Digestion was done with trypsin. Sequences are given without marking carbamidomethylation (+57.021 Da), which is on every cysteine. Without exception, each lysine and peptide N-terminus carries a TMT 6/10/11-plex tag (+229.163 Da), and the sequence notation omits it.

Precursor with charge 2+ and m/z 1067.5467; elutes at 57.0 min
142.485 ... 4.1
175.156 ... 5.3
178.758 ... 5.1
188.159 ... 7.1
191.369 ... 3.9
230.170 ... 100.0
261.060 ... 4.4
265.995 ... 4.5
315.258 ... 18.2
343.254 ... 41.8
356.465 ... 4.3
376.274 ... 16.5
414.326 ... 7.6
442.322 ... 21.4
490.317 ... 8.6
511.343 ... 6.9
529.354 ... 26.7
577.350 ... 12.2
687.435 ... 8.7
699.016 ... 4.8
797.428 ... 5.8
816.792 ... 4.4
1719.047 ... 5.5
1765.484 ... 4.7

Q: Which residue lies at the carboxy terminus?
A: That is lysine (K).

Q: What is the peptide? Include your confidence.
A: LVSWYDNETGYSNK (very high)

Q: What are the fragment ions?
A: {"y1": 376.274, "y2": 490.317, "y3": 577.350, "y5": 797.428, "b1": 343.254, "b2": 442.322, "b3": 529.354, "b3-H2O": 511.343, "a1": 315.258, "a2": 414.326, "intact tag": 230.170}

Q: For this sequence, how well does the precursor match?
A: Against the calculated m/z of 1067.5465, the error is +0.2 ppm.

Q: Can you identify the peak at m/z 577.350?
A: The signal at m/z 577.350 corresponds to y3, namely the last 3 residues (SNK), charge 1+.